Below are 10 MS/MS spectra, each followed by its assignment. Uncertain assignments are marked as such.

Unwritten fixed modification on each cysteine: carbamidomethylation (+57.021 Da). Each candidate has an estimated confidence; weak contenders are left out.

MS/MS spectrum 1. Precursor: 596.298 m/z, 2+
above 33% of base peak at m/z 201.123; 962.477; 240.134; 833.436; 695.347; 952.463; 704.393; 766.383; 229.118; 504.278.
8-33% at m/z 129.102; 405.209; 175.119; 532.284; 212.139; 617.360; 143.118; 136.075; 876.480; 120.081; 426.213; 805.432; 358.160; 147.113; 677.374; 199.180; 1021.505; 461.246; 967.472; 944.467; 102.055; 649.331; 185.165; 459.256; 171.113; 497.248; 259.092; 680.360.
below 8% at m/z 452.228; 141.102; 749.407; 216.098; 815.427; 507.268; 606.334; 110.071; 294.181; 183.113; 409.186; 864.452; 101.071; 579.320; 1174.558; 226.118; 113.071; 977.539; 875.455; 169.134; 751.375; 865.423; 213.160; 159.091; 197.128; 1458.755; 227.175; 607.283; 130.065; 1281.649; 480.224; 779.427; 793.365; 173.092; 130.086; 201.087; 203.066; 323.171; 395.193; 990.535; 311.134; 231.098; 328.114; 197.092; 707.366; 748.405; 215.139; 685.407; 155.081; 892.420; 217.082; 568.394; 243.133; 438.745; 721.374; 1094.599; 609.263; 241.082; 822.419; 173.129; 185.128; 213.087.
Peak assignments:
y(1) 175.119
y(4) 461.246
y(5) 532.284
y(6) 695.347
y(7) 766.383
y(8) 952.463
b(2) 240.134
b(3) 426.213
b(4) 497.248
b(3)-NH3 409.186
b(4)-NH3 480.224
a(2) 212.139
imm(Q) 101.071
imm(Y) 136.075
imm(W) 159.091
Proposed peptide: (+26)-VNWAYASAQR
Est. probability: 70%
Lower-ranked matches: other, probability 30%

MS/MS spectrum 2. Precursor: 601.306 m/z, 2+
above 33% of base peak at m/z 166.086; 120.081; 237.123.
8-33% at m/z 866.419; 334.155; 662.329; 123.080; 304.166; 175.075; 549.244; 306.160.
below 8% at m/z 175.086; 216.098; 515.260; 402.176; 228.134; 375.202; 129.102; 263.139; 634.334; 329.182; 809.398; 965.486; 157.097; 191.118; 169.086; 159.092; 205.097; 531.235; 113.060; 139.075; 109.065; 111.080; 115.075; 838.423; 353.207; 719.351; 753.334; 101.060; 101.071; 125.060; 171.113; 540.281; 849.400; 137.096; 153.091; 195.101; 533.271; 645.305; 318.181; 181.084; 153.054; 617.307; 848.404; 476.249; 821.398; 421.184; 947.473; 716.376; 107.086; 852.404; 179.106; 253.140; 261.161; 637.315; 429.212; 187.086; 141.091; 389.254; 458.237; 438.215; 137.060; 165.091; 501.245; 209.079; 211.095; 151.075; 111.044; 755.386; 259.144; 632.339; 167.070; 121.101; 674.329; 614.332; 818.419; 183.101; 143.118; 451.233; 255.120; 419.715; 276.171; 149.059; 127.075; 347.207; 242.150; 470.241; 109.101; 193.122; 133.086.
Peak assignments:
y(1) 166.086
y(2) 237.123
y(5) 540.281
b(2) 334.155
b(3) 421.184
b(4) 549.244
b(5) 662.329
b(6) 809.398
b(7) 866.419
b(8) 965.486
y(3)-H2O 318.181
y(4)-H2O 375.202
b(4)-H2O 531.235
b(5)-NH3 645.305
b(7)-H2O 848.404
b(7)-NH3 849.400
b(8)-H2O 947.473
a(2) 306.160
a(5) 634.334
a(7) 838.423
int GV-CO 129.102
int VA-CO 143.118
int GV 157.097
int VA 171.113
int FG 205.097
int SQ 216.098
int GVA 228.134
int QI 242.150
int IF 261.161
int FGV 304.166
int SQI 329.182
int WSQ 402.176
int SQIF 476.249
int WSQI 515.260
imm(Q) 101.071
imm(F) 120.081
imm(W) 159.092
Proposed peptide: FWSQIFGVAF
Est. probability: 99%
Lower-ranked matches: n/a
Mods: none
Molecular formula: C62H80N12O13
Bonds covered: 8 of 9
Specificity: one end was not made by the enzyme

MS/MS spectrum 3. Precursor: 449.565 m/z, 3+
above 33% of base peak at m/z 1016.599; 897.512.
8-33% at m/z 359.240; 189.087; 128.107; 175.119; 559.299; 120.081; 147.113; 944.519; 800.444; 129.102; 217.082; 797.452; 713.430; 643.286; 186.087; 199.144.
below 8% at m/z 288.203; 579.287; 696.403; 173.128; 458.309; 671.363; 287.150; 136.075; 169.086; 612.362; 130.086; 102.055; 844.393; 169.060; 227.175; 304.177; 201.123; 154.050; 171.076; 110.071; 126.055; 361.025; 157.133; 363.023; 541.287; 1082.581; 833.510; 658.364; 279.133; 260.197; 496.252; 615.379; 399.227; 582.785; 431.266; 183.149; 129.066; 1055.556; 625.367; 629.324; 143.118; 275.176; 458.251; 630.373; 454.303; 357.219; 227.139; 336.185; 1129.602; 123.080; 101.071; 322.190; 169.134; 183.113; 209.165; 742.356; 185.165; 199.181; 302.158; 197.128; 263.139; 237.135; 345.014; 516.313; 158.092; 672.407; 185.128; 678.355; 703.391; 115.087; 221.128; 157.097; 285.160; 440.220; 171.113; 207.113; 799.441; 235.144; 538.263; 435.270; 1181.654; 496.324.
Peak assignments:
y(1) 147.113
y(2) 260.197
y(4) 496.324
y(5) 625.367
y(6) 696.403
y(7) 797.452
y(7)²⁺ 399.227
y(8) 944.519
y(10) 1129.602
b(2) 217.082
y(1)-H2O 129.102
y(1)-NH3 130.086
y(9)-NH3 1055.556
a(2) 189.087
imm(Q) 101.071
imm(E) 102.055
imm(H) 110.071
imm(F) 120.081
Proposed peptide: SEGQFTAEHVIK via the M+1 peak
Est. probability: 98%
Lower-ranked matches: n/a
Mods: none
Molecular formula: C59H92N16O20
Bonds covered: 8 of 11

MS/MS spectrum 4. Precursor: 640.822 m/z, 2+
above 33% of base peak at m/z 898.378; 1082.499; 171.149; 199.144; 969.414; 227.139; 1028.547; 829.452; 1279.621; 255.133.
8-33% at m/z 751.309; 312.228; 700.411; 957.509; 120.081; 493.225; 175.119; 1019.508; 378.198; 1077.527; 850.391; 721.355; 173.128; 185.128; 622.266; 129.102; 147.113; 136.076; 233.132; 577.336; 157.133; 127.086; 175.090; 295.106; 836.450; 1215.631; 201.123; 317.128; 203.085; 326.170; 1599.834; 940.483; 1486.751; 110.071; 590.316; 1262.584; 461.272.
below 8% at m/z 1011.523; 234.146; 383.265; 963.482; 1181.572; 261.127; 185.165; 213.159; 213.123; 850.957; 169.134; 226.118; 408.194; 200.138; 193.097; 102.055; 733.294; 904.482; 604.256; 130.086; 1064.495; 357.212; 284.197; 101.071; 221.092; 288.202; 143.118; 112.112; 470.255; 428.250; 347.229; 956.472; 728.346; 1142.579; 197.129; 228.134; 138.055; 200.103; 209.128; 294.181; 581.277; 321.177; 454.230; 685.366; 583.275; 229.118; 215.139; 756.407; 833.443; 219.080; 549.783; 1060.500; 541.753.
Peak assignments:
y(1) 147.113
y(2) 234.146
y(3) 321.177
y(4) 378.198
y(5) 493.225
y(6) 622.266
y(7) 751.309
y(8) 898.378
y(9) 969.414
y(10) 1082.499
y(10)²⁺ 541.753
y(11) 1181.572
b(2) 199.144
b(3) 312.228
b(4) 383.265
y(1)-H2O 129.102
y(1)-NH3 130.086
y(6)-H2O 604.256
y(7)-H2O 733.294
y(10)-H2O 1064.495
a(2) 171.149
int LA-CO 157.133
int LA 185.128
int VL-CO 185.165
int VL 213.159
int VLA 284.197
imm(E) 102.055
imm(F) 120.081
Proposed peptide: VVLAFEEN(deam)GSSK
Est. probability: 99%
Lower-ranked matches: n/a
Mods: deamidation on N8
Molecular formula: C56H89N13O21
Bonds covered: 11 of 11

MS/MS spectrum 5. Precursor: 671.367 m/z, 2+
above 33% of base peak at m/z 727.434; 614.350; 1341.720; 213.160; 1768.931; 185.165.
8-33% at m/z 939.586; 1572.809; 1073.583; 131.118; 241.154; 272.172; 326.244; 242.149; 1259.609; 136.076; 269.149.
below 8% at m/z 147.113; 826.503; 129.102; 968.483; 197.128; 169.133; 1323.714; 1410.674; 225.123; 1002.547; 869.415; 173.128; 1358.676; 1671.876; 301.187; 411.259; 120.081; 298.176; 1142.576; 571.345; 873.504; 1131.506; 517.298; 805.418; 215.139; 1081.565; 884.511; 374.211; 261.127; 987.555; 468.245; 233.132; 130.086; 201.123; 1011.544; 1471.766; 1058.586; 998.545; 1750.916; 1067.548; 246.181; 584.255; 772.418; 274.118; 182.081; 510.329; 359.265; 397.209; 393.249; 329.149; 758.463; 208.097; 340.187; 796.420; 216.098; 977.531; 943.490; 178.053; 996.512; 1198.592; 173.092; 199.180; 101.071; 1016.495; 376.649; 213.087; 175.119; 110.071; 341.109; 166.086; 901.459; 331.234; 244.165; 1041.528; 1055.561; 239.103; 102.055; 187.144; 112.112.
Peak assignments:
y(1) 147.113
y(7) 873.504
y(8) 1002.547
y(9) 1073.583
b(2) 269.149
b(3) 340.187
b(5) 584.255
y(1)-H2O 129.102
y(1)-NH3 130.086
a(2) 241.154
p 1341.720
imm(Q) 101.071
imm(E) 102.055
Proposed peptide: (+26)-ELAEDIEQLKK
Est. probability: 35%
Lower-ranked matches: other, probability 65%

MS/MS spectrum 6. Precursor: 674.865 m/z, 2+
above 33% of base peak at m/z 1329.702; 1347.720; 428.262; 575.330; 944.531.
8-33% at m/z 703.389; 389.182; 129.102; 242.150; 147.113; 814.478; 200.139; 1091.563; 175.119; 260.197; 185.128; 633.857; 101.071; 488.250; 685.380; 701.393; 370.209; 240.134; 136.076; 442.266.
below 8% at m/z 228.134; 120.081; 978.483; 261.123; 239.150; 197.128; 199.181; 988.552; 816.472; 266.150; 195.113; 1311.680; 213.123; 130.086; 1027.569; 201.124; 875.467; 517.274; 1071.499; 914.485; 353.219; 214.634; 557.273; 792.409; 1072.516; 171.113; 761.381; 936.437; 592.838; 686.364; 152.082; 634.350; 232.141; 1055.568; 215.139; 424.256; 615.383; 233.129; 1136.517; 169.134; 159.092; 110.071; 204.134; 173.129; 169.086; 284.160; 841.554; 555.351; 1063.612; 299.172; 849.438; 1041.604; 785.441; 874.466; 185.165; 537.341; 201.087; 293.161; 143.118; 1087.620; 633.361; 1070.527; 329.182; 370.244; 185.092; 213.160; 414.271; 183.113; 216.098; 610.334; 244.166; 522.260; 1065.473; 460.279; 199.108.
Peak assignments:
y(1) 147.113
y(2) 260.197
y(4) 460.279
y(7) 849.438
y(8) 978.483
y(9) 1091.563
y(10)²⁺ 610.334
b(3) 370.244
y(1)-H2O 129.102
y(1)-NH3 130.086
y(4)-H2O 442.266
y(5)-H2O 555.351
y(6)-NH3 685.380
y(7)-CH4SO 785.441
y(8)-CH4SO 914.485
y(9)-CH4SO 1027.569
b(2)-H2O 239.150
b(2)-NH3 240.134
b(3)-NH3 353.219
b(9)-H2O 1070.527
b(9)-NH3 1071.499
a(1) 101.071
p 1347.720
Proposed peptide: QKLEM(ox)EIAELK via the M+1 peak
Est. probability: 90%
Lower-ranked matches: n/a
Mods: oxidation on M5
Molecular formula: C58H102N14O20S
Bonds covered: 7 of 10

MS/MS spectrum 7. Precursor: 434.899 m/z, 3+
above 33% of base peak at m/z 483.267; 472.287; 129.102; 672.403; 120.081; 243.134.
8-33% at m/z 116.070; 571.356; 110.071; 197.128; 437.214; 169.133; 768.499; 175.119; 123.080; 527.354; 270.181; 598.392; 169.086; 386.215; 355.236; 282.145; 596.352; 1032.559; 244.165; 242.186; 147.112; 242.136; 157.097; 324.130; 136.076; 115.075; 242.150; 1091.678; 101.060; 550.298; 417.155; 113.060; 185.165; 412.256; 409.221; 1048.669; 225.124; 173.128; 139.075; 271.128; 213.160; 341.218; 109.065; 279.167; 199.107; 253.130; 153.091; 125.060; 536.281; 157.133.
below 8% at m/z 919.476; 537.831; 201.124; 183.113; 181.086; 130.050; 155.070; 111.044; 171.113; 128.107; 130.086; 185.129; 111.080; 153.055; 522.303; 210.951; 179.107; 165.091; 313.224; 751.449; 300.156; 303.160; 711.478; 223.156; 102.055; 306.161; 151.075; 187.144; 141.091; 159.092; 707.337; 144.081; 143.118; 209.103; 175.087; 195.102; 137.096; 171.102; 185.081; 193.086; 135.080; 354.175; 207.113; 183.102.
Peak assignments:
y(1) 175.119
y(4) 386.215
y(5) 483.267
y(5)²⁺ 242.136
y(6) 596.352
y(9) 919.476
y(10) 1032.559
b(2) 271.128
b(6) 707.337
b(6)²⁺ 354.175
b(10)²⁺ 536.281
a(1) 130.050
a(2) 243.134
int LDA 300.156
int DAH 324.130
int LDAH 437.214
imm(H) 110.071
Proposed peptide: (ac)-DLLDAHIPPGGR
Est. probability: 75%
Lower-ranked matches: other, probability 25%

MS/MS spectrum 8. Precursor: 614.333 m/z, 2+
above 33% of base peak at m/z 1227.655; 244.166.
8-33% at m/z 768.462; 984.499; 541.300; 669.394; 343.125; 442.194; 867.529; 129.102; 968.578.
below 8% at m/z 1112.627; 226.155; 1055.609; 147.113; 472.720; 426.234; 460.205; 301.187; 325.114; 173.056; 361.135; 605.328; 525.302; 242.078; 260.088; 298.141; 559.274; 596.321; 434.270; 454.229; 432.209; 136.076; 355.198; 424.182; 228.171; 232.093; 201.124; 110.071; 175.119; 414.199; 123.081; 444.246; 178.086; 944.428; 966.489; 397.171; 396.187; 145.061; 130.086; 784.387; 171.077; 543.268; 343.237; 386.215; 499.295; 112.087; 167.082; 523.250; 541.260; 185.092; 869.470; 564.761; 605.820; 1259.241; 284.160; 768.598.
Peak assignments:
y(1) 147.113
y(2) 244.166
y(4) 444.246
y(5) 541.300
y(6) 669.394
y(7) 768.462
y(8) 867.529
y(8)²⁺ 434.270
y(9) 968.578
y(10) 1055.609
y(11) 1112.627
b(2) 173.056
b(3) 260.088
b(4) 361.135
b(5) 460.205
b(6) 559.274
b(10) 984.499
y(1)-H2O 129.102
y(1)-NH3 130.086
y(2)-H2O 226.155
y(3)-H2O 355.198
y(4)-H2O 426.234
b(3)-H2O 242.078
b(4)-H2O 343.125
b(5)-H2O 442.194
b(6)-H2O 541.260
b(10)-H2O 966.489
a(2) 145.061
a(3) 232.093
a(5) 432.209
p-H2O²⁺ 605.328
p-NH3²⁺ 605.820
p 1227.655
int TV 201.124
int VK 228.171
int PAE 298.141
Proposed peptide: DGSTVVKPAEPK
Est. probability: 75%
Lower-ranked matches: other, probability 25%

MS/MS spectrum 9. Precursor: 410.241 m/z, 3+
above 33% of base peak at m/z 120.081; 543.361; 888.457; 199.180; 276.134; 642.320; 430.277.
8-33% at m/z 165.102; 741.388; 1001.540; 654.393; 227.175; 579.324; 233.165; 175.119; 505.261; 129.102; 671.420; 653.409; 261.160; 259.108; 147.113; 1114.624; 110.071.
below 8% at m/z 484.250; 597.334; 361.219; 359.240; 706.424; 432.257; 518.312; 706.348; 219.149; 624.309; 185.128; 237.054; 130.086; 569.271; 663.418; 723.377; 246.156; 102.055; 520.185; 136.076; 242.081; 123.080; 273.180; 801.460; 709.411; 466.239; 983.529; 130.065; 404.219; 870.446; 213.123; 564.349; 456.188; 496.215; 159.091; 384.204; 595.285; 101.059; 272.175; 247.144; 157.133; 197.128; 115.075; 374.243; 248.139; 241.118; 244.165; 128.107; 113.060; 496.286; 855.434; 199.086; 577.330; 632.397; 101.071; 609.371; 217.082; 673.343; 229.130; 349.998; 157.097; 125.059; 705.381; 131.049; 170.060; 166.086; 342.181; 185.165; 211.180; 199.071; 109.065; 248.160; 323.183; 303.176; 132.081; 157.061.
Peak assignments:
y(1) 147.113
y(4) 505.261
y(5) 642.320
y(6) 741.388
y(7) 888.457
y(8) 1001.540
y(9) 1114.624
b(2) 227.175
y(1)-H2O 129.102
y(1)-NH3 130.086
y(5)-H2O 624.309
y(6)-H2O 723.377
y(7)-H2O 870.446
y(8)-H2O 983.529
a(2) 199.180
int FV-CO 219.149
int IF-CO 233.165
int FV 247.144
int IF 261.160
int LIF 374.243
int FVH 384.204
int VHTQ 466.239
int HTQE 496.215
imm(Q) 101.071
imm(E) 102.055
imm(H) 110.071
imm(F) 120.081
Proposed peptide: ILIFVHTQEK via the M+1 peak
Est. probability: 99%
Lower-ranked matches: n/a
Mods: none
Molecular formula: C58H94N14O15
Bonds covered: 7 of 9

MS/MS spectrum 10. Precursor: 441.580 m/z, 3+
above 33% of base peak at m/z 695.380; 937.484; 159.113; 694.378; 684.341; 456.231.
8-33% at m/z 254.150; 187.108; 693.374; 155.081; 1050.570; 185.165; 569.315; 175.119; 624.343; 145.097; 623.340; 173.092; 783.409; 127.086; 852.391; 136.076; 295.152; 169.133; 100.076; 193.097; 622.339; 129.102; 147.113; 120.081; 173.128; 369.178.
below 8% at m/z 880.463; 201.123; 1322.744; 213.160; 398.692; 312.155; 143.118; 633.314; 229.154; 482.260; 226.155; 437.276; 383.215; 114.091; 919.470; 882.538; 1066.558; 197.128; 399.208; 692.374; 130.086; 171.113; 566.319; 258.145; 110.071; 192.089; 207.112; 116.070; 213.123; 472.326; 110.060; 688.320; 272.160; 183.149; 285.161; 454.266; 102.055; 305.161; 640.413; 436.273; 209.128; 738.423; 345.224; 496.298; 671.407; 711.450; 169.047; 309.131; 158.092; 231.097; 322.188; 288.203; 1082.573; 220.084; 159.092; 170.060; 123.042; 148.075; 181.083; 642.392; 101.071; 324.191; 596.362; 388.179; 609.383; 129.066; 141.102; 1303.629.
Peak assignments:
y(1) 175.119
y(3) 399.208
y(4) 456.231
y(5) 569.315
y(5)²⁺ 285.161
y(6) 684.341
y(7) 783.409
y(8) 880.463
y(9) 937.484
y(10) 1050.570
b(2) 173.092
b(3) 272.160
y(1)-NH3 158.092
y(2)-NH3 295.152
y(9)-H2O 919.470
y(11)-H2O²⁺ 566.319
b(2)-H2O 155.081
b(3)-H2O 254.150
a(2) 145.097
int LGS 258.145
int PVD 312.155
int GPVD 369.178
int PVDLG 482.260
imm(H) 110.071
Proposed peptide: ATVIGPVDLGSHR via the M+1 peak
Est. probability: 99%
Lower-ranked matches: n/a
Mods: none
Molecular formula: C57H96N18O18
Bonds covered: 10 of 12

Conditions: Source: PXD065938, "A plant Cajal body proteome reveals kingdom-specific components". Source organism: Nicotiana benthamiana. Digestion protease: trypsin. Fragment peaks have been charge-reduced to 1+ wherever their charge could be determined.